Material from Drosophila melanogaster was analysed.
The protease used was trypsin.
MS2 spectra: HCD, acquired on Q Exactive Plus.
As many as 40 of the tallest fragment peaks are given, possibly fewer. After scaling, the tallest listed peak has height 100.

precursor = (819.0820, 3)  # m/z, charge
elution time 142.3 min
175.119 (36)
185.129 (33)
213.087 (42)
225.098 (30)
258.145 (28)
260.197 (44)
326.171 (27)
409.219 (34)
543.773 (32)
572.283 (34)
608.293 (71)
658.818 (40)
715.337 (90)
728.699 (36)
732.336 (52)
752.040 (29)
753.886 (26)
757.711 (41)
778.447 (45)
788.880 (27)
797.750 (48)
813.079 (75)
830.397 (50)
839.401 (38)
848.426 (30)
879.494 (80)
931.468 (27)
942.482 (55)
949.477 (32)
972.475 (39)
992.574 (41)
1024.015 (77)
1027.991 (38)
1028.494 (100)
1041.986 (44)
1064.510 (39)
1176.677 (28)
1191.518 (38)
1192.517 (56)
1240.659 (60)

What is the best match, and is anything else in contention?
IASHYYLTHETM(+15.99)LTYNQLLK
Confidence in the match: 99%

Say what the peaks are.
185.129,b2
225.098,int. SH
260.197,y2
409.219,b4
543.773,b9^2+
572.283,b5
608.293,b10^2+
658.818,b11^2+
728.699,y17^3+
732.336,b12^2+
753.886,y12^2+
757.711,y18^3+
778.447,y6
788.880,b13^2+
797.750,parent-CH4SO^3+
813.079,parent-H2O^3+
830.397,b14-H2O^2+
839.401,b14^2+
848.426,b7
879.494,y7
931.468,b8-H2O
942.482,y15^2+
949.477,b8
992.574,y8
1024.015,y16^2+
1041.986,b17^2+
1240.659,y10